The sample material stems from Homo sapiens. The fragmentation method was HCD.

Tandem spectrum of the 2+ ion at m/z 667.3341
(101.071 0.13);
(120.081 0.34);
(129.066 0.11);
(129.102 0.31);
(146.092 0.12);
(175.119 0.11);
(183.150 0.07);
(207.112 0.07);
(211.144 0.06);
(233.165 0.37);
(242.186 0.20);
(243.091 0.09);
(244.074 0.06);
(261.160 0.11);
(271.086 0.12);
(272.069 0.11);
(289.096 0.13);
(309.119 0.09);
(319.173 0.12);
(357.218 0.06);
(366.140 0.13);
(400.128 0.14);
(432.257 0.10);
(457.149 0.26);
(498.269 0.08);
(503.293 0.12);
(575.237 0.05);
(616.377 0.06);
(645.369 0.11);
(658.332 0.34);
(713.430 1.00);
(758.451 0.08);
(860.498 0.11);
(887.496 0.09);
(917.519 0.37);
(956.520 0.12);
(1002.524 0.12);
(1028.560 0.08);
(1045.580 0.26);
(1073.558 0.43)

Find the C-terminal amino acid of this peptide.
Arginine (R).

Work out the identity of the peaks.
y1 +R 175.119; y3 +SG 319.173; y4 +L 432.257; y5 +A 503.293; y6 +L 616.377; y7 +P 713.430; y7^2+ 357.218; y8 +F 860.498; y9 +G 917.519; y10 +Q 1045.580; b2 +QC[+57.0215] 289.096; y10-NH3 1028.560; b2-H2O 271.086; b2-NH3 272.069; b3-NH3 400.128; b4-NH3 457.149; a1 101.071; p-H2O^2+ 658.332; internal PL-CO 183.150; internal PL 211.144; immonium F 120.081

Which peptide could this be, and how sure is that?
QC[+57.0215]QGFPLALSGR
How sure: 0.90

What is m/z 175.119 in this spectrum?
The peak at m/z 175.119 is assigned to y1, which represents the last residue (R), charge 1+.

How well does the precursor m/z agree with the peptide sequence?
From the calculated m/z, 667.3377, an error of -5.4 ppm follows.